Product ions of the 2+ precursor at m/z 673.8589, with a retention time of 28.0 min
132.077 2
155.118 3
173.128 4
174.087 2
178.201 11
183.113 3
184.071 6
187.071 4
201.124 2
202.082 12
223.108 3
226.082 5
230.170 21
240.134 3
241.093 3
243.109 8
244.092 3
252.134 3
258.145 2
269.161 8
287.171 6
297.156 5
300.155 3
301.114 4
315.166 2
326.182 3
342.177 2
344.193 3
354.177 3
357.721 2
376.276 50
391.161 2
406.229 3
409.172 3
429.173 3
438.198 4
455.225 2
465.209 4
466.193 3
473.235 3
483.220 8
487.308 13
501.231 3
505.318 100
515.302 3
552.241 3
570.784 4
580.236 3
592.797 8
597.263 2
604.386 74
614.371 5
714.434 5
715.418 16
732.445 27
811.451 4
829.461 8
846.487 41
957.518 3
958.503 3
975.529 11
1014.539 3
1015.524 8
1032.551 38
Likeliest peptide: GGSLGENQVEK[TMT6plex]
Estimated confidence: 99%
Cleavages seen: 8 of 10 | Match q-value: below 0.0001 | Protein match: Caldesmon 1 (Cald1, E9QA15) | Organism: Mus musculus | Observed mass: 1345.703 Da | Order not fixed by the main ion series: G1-S3
Peaks accounted for: internal SL-CO = 173.128 | a3 = 174.087 | internal SL-H2O = 183.113 | b3-H2O = 184.071 | internal GE = 187.071 | internal SL = 201.124 | b3 = 202.082 | internal EN-H2O = 226.082 | tag ion = 230.170 | internal GSL-H2O = 240.134 | internal NQ = 243.109 | internal EN = 244.092 | internal GSL = 258.145 | a4 = 287.171 | b4-H2O = 297.156 | internal LGE = 300.155 | internal GEN = 301.114 | b4 = 315.166 | internal NQV = 342.177 | b5-H2O = 354.177 | y1 = 376.276 | internal GENQ = 429.173 | a6 = 473.235 | b6-H2O = 483.220 | y2-H2O = 487.308 | b6 = 501.231 | y2 = 505.318 | b7-H2O = 597.263 | y3 = 604.386 | y4-H2O = 714.434 | y4-NH3 = 715.418 | y4 = 732.445 | y5-NH3 = 829.461 | y5 = 846.487 | y6-H2O = 957.518 | y6-NH3 = 958.503 | y6 = 975.529 | y7-H2O = 1014.539 | y7-NH3 = 1015.524 | y7 = 1032.551

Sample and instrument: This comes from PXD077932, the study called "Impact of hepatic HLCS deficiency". Derived from Mus musculus. Conditions of this sample: run type: fraction series; material: liver; genotype: Hlcs floxed; time: 24 h fasted; tmt mix: eGFP-injected control and iCre-injected Hlcs liver knockout; fraction: 14. The peptides result from digestion with trypsin. Acquisition details: instrument Orbitrap Fusion Lumos, fragmentation HCD.